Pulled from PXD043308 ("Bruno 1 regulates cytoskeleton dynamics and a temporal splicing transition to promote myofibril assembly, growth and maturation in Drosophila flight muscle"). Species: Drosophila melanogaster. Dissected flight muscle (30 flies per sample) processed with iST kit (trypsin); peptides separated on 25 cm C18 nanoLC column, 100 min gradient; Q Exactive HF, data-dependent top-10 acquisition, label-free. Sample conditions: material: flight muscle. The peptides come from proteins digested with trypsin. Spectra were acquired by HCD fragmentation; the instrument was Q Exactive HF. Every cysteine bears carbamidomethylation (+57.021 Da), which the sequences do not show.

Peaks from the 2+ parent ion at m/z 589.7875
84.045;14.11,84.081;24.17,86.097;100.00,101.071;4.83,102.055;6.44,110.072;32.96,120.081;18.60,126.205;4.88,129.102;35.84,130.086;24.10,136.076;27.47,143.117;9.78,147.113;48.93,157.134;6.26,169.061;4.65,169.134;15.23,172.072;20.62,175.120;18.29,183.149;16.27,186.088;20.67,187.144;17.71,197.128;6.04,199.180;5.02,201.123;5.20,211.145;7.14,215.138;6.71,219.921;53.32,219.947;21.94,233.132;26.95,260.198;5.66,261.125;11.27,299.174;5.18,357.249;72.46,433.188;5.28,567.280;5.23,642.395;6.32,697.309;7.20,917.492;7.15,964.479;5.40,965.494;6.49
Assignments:
- immonium K-NH3, 84.081
- immonium L/I, 86.097
- y1-H2O, 129.102
- y1-NH3, 130.086
- y1, 147.113
- b2, 172.072
- y2, 260.198
- y3, 357.249
- int. M(+15.99)WV, 433.188
- y5, 642.395
Best hit: GNAM(+15.99)M(+15.99)WVPIK
Confidence: 99%
Next best: nothing close
PTMs: oxidation on M4 and oxidation on M5
Elemental formula: C52H83N13O14S2
Calculated mass: 1177.5624 Da
Precursor mass error: -1.6 ppm
Species: Drosophila melanogaster
Neutral mass: 1177.560 Da